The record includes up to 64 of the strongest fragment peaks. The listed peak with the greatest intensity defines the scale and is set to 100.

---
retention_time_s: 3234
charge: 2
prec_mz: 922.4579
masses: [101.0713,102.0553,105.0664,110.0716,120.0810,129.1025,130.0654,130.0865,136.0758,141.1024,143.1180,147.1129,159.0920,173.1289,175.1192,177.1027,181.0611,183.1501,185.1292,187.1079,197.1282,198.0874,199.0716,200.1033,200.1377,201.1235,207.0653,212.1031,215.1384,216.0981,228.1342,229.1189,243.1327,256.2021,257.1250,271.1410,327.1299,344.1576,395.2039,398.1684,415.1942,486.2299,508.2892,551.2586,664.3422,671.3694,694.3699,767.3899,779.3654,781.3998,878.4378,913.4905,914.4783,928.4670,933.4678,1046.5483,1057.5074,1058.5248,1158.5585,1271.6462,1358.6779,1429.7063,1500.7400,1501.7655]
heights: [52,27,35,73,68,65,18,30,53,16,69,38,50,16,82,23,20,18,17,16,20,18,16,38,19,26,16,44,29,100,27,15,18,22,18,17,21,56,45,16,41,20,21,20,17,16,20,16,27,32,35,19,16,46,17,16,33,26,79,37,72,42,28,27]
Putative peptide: SQQAASLTEFSWLGYR
Reliability: strong, 90%
Modified residues: none
Precursor mass error: +6.1 ppm
Backbone bonds with an ion: 13 of 15
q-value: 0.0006
Peak annotations: 175.1192 -> y1, 395.2039 -> y3, 508.2892 -> y4, 694.3699 -> y5, 781.3998 -> y6, 928.4670 -> y7, 1057.5074 -> y8, 1158.5585 -> y9, 1271.6462 -> y10, 1358.6779 -> y11, 1429.7063 -> y12, 1500.7400 -> y13, 216.0981 -> b2, 344.1576 -> b3, 415.1942 -> b4, 486.2299 -> b5, 198.0874 -> b2-H2O, 199.0716 -> b2-NH3, 327.1299 -> b3-NH3, 398.1684 -> b4-NH3, 173.1289 -> int SL-CO, 197.1282 -> int LT-H2O, 200.1033 -> int QA, 201.1235 -> int SL, 215.1384 -> int LT, 257.1250 -> int QQ, 271.1410 -> int QAA, 101.0713 -> immonium Q, 102.0553 -> immonium E, 120.0810 -> immonium F, 136.0758 -> immonium Y, 159.0920 -> immonium W

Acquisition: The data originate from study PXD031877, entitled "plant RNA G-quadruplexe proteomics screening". The biological source of the sample is Arabidopsis thaliana. Sample details: material: 7-day-old seedling lysate. Digestion protease: trypsin. What were the spectra measured on? Q Exactive HF-X.